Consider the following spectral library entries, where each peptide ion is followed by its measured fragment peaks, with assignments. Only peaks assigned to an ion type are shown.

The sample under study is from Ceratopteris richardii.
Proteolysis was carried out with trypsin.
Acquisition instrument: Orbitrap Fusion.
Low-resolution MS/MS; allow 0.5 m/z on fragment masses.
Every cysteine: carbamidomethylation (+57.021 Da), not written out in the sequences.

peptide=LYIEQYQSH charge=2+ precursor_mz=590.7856
- 249.13 | 27 = a2
- 277.09 | 38 = b2
- 371.27 | 8 = y3
- 390.27 | 9 = b3
- 452.83 | 24 = y7(2+)
- 519.25 | 13 = b4
- 534.16 | 39 = y4
- 535.12 | 8 = y4 iso1
- 581.44 | 59 = prec-H2O(2+)
- 645.24 | 7 = y5-NH3
- 647.31 | 15 = b5
- 662.24 | 25 = y5
- 663.28 | 10 = y5 iso1
- 791.28 | 64 = y6
- 792.25 | 25 = y6 iso1
- 904.38 | 100 = y7
- 905.37 | 45 = y7 iso1
- 921.37 | 8 = b7-NH3
- 938.44 | 9 = b7
Confidence in the match: 99%